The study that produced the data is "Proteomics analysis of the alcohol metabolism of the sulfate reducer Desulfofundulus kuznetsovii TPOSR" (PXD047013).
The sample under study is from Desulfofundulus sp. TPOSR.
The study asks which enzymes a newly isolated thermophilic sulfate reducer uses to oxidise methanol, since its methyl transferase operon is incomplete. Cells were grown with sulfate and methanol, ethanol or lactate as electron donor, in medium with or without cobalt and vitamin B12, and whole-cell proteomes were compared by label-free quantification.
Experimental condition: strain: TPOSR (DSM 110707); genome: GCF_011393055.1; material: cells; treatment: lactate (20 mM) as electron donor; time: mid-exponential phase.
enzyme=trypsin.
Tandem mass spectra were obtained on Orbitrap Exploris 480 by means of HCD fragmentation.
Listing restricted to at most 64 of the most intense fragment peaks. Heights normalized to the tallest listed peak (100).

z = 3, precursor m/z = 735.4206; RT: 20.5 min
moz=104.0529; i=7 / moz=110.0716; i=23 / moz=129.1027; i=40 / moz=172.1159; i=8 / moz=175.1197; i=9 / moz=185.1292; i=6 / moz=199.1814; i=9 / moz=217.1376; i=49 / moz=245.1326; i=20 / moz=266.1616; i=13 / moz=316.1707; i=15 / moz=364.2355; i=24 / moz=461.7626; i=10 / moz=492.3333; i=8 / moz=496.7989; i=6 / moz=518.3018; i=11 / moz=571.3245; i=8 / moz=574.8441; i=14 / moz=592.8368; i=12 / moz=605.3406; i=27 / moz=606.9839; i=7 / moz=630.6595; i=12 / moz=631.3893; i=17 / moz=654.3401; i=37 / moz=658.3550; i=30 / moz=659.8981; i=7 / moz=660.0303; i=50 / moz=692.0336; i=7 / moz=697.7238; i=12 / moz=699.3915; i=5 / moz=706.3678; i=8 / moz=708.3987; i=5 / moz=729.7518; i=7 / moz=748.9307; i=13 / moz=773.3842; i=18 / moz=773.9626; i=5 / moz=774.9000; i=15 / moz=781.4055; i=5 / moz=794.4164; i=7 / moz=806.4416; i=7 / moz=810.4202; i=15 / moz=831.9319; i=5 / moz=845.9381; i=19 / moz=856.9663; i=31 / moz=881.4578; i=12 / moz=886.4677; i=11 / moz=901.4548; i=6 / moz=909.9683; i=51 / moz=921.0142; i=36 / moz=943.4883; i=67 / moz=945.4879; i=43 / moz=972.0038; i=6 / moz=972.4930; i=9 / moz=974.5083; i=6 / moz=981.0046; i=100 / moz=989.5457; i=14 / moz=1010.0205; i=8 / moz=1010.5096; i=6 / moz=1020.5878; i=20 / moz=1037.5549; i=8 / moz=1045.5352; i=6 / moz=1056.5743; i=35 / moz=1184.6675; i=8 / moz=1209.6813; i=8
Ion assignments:
* 175.12 = y1
* 571.32 = y5
* 658.36 = y6
* 773.38 = y7
* 886.47 = y8
* 943.49 = y9
* 1056.57 = y10
* 1184.67 = y11
* 592.84 = y11(2+)
* 699.39 = y14(2+)
* 748.93 = y15(2+)
* 806.44 = y16(2+)
* 856.97 = y17(2+)
* 921.01 = y18(2+)
* 989.55 = y19(2+)
* 660.03 = y19(3+)
* 697.72 = y20(3+)
* 364.24 = b3
* 492.33 = b4
* 1020.59 = b10
* 574.84 = b11(2+)
* 631.39 = b12(2+)
* 659.90 = b13(2+)
* 199.18 = a2
* 729.75 = precursor-NH3(3+)
* 266.16 = int. HK
* 110.07 = Imm-H
Sequence: ILHKTDVGGVKIGLDSPEAVR
Assignment confidence: confident, 99%
Also possible: nothing close
Modifications: none
Molecular formula: C97H166N28O30
Precursor mass error: +3.4 ppm
Bond coverage: 15 of 20
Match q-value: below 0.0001
Protein match: Acetyltransferase (SAMN02745219_01243, A0A1M6ELP2)
Residues whose order the peaks leave open: G8-V10, P17-V20